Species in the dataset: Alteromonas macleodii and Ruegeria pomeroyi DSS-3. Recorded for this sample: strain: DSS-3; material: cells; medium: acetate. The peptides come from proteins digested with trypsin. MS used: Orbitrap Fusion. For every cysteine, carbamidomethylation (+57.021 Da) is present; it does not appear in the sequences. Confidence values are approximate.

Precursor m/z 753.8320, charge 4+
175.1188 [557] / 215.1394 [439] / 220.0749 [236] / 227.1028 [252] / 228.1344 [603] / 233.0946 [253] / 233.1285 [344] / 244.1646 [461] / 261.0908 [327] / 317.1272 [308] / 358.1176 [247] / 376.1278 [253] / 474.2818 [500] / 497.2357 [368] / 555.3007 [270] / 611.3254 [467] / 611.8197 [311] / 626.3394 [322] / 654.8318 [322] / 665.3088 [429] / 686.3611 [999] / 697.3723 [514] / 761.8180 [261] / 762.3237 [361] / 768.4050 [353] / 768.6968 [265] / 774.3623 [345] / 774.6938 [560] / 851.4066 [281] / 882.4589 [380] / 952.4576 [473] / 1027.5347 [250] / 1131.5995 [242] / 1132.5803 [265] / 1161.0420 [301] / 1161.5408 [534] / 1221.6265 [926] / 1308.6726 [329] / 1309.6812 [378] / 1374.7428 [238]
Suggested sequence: CSQCGVPYCQTHCPLHNNIPDWLR (0.90)
Mods: only the fixed ones
Molecular formula: C127H190N40O38S4
Mass error: -1.9 ppm
Share of listed intensity explained: 33%
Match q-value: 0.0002
Protein match: Glutamate synthase, small subunit (gltD, Q5LLZ4)
Position in protein: 48-71
Precursor neutral mass: 3011.299 Da
Order not fixed by the main ion series: C1-Q3, C4-V6, P7-H16, N17-I19, P20-D21, W22-L23
Explained peaks: 175.12 (y1), 220.07 (a2), 317.13 (internal-CGV), 358.12 (b3-H2O), 376.13 (b3), 474.28 (y3), 686.36 (y5), 774.36 (y18+++), 774.69 (y18+++ iso1), 1027.53 (y8), 1161.04 (y18++), 1161.54 (y18++ iso1)
Another precursor seems to contribute: QASGLGVVQLSPELNAAAATHAR, charge 3, m/z 754.40; its peaks: 555.30 (y5), 626.34 (y6), 697.37 (y7), 882.46 (y9), 1221.63 (y12), 1308.67 (y13)